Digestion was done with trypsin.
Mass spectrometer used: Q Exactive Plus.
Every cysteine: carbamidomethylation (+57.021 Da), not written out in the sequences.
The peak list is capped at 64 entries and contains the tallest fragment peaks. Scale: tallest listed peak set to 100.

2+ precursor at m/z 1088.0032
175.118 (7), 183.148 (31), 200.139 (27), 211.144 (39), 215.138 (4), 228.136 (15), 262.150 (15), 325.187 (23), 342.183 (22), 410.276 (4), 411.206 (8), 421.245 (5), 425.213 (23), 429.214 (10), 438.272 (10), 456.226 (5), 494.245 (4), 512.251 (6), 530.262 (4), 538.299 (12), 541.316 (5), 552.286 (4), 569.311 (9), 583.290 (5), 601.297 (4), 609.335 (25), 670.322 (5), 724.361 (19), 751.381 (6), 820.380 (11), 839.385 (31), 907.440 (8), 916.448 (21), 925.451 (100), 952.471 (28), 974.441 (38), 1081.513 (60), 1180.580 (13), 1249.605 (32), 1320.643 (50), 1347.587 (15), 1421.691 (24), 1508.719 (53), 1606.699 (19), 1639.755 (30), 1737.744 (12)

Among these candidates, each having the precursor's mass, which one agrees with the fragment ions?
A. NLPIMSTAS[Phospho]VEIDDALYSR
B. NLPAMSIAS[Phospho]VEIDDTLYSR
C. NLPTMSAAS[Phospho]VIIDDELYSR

Candidate A. How many b and y ions match? 18 for A, 7 for B and 7 for C.

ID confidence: 0.99
Peak assignments:
y1: 175.118
internal LP-CO: 183.148
a2: 200.139
internal LP: 211.144
b2: 228.136
y2: 262.150
b3: 325.187
internal PIM: 342.183
a4: 410.276
b4-NH3: 421.245
y3: 425.213
internal PIMS: 429.214
b4: 438.272
internal PIMST: 530.262
y4: 538.299
a5: 541.316
b5-NH3: 552.286
b5: 569.311
internal PIMSTA: 601.297
y5: 609.335
y6: 724.361
y15-H3PO4++: 820.380
y7: 839.385
y17-H3PO4++: 925.451
y8: 952.471
y17++: 974.441
y9: 1081.513
y10: 1180.580
y11-H3PO4: 1249.605
y12-H3PO4: 1320.643
y11: 1347.587
y13-H3PO4: 1421.691
y14-H3PO4: 1508.719
y14: 1606.699
y15-H3PO4: 1639.755
y15: 1737.744